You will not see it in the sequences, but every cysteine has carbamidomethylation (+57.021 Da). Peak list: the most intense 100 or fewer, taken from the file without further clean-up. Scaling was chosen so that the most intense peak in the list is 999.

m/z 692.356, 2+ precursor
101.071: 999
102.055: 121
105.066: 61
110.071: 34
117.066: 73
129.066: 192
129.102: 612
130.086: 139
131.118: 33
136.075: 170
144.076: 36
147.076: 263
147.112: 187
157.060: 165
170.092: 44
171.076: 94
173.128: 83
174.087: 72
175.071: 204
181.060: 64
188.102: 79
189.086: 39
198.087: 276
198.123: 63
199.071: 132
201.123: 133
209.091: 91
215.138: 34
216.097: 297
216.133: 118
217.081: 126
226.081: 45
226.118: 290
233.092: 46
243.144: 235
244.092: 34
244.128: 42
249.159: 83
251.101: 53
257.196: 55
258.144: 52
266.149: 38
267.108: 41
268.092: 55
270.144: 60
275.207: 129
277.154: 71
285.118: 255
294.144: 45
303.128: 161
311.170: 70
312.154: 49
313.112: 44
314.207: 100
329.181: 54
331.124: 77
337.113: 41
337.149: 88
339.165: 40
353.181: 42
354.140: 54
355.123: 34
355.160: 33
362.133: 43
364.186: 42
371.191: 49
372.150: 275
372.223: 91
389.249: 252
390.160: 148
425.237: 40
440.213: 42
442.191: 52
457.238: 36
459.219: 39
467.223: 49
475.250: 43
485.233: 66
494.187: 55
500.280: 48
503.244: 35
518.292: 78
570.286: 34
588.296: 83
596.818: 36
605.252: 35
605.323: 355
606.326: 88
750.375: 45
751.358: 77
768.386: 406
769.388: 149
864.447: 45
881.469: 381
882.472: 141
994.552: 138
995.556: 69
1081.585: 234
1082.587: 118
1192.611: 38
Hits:
- SSQSLLYSENKK (99%)
Elemental formula: C59H98N16O22; Monoisotopic mass: 1382.7042 Da; Share of listed intensity explained: 79%; Cleavages seen: 10 of 11; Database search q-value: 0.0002; Observed mass: 1382.697 Da; Order taken from the database: none
Marked peaks: 147.112 (y1), 275.207 (y2), 389.249 (y3), 518.292 (y4), 605.323 (y5), 768.386 (y6), 881.469 (y7), 994.552 (y8), 1081.585 (y9), 175.071 (b2), 303.128 (b3), 390.160 (b4), 503.244 (b5), 129.102 (y1-H2O), 130.086 (y1-NH3), 257.196 (y2-H2O), 372.223 (y3-NH3), 500.280 (y4-H2O), 588.296 (y5-NH3), 750.375 (y6-H2O), 751.358 (y6-NH3), 864.447 (y7-NH3), 1192.611 (y10-NH3), 596.818 (y10-NH3^2+), 157.060 (b2-H2O), 285.118 (b3-H2O), 372.150 (b4-H2O), 485.233 (b5-H2O), 147.076 (a2), 475.250 (a5), 173.128 (int. SL-CO), 188.102 (int. SQ-CO), 189.086 (int. SE-CO), 198.087 (int. SQ-H2O), 199.071 (int. SE-H2O), 201.123 (int. SL), 216.097 (int. SQ), 217.081 (int. SE), 226.081 (int. EN-H2O), 233.092 (int. YS-H2O), 243.144 (int. NK), 244.092 (int. EN), 249.159 (int. LY-CO), 251.101 (int. YS), 277.154 (int. LY), 311.170 (int. QSL-H2O), 313.112 (int. SEN-H2O), 314.207 (int. SLL), 329.181 (int. QSL), 331.124 (int. SEN), 364.186 (int. LYS), 459.219 (int. SENK), 494.187 (int. YSEN), 101.071 (Q immonium), 102.055 (E immonium), 136.075 (Y immonium), 606.326 (y5 iso1), 769.388 (y6 iso1), 882.472 (y7 iso1), 995.556 (y8 iso1), 1082.587 (y9 iso1)

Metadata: The analysed material came from Rattus norvegicus. The sample: method: nanoLC-MS/MS, data-dependent acquisition, label-free. The enzyme used for digestion was trypsin.